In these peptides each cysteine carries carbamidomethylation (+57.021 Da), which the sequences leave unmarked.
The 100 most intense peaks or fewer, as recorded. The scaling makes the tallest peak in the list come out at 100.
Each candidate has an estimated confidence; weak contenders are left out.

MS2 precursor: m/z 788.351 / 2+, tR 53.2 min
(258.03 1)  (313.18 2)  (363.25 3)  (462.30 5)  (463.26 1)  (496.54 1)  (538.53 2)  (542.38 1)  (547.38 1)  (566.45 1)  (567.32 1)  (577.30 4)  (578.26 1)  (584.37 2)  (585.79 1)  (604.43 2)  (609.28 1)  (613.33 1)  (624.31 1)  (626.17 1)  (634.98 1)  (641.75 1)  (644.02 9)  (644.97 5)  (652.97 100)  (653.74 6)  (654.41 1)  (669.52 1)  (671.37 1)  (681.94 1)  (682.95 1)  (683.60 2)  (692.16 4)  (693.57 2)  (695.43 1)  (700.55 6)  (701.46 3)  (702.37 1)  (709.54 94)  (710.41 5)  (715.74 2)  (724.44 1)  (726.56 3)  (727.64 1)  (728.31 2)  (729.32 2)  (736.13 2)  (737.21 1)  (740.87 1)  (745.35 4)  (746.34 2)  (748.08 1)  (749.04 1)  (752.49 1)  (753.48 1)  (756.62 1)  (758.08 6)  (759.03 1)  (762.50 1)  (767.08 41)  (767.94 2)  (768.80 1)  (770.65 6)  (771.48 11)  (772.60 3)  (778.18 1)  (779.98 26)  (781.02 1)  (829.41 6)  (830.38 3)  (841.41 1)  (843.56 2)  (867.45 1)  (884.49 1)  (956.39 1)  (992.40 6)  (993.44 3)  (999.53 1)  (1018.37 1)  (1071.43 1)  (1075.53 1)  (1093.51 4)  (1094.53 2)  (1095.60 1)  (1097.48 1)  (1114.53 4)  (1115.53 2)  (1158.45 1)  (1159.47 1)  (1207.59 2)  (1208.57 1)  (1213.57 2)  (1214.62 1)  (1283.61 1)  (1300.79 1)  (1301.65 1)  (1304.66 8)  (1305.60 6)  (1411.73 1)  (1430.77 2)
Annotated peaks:
363.25: y3 +SEK
462.30: y4 +V
577.30: y5 +D
829.41: y7 +HD
992.40: y8 +Y
1093.51: y9 +T
1207.59: y10 +N
604.43: y10++
1304.66: y11 +P
652.97: y11++
709.54: y12++ +I
1114.53: b9
1213.57: b10 +V
644.02: y11-H2O++
700.55: y12-H2O++
463.26: y4 isotope
578.26: y5 isotope
830.38: y7 isotope
993.44: y8 isotope
1094.53: y9 isotope
1115.53: b9 isotope
1208.57: y10 isotope
1214.62: b10 isotope
1305.60: y11 isotope
Candidate: [Carbamyl]-DIPNTYHDDVSEK
Certainty: fairly high
Alternative assignments: none found
Monoisotopic mass: 1574.6849 Da; Matched intensity: 59%; Bonds covered: 9 of 12; Observed mass: 1574.687 Da

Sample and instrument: Organism(s): Bacillus subtilis subsp. subtilis str. 168. Protein digestion was performed with trypsin. Fragmentation mode: CID. Fragment masses are of low resolution, good to about 0.5 m/z.